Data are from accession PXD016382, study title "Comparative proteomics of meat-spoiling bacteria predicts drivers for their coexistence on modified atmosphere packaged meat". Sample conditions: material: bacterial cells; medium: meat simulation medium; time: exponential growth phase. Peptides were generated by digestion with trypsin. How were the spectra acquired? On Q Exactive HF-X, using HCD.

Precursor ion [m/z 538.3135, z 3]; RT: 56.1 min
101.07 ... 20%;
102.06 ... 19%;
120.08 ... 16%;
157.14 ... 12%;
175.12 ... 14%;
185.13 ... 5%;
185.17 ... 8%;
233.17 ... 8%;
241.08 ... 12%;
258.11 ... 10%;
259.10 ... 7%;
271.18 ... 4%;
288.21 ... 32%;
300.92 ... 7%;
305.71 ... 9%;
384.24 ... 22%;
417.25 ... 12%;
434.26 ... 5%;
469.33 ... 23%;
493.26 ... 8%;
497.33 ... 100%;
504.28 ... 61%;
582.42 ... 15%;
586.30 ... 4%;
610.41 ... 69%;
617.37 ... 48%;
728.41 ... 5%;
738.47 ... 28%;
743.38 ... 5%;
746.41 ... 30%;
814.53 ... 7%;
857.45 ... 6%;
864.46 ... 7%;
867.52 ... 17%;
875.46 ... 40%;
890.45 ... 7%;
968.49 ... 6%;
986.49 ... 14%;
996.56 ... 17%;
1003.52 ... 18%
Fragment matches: y1 +R (175.12) | y2 +L (288.21) | y3 +E (417.25) | y4 +S (504.28) | y5 +L (617.37) | y6 +E (746.41) | y7 +E (875.46) | y8 +Q (1003.52) | b3 +RLN (384.24) | b4 +L (497.33) | b5 +L (610.41) | b5++ (305.71) | b6 +Q (738.47) | b7 +E (867.52) | b7++ (434.26) | b8 +E (996.56) | y2-NH3 (271.18) | y6-H2O (728.41) | y7-H2O (857.45) | y8-NH3 (986.49) | y8-H2O++ (493.26) | a4 (469.33) | a5 (582.42) | int(EE-H2O) (241.08) | int(QE) (258.11) | int(EE) (259.10) | Imm-Q (101.07) | Imm-E (102.06)
Call: RLNLLQEELSELR
P(correct): 0.99
Mods: none
Chemical formula: C69H121N21O23
Mass error: +15.0 ppm
Matched intensity: 88%
Cleavages seen: 10 of 12
Taxon: Carnobacterium maltaromaticum
Residues whose order the peaks leave open: R1-N3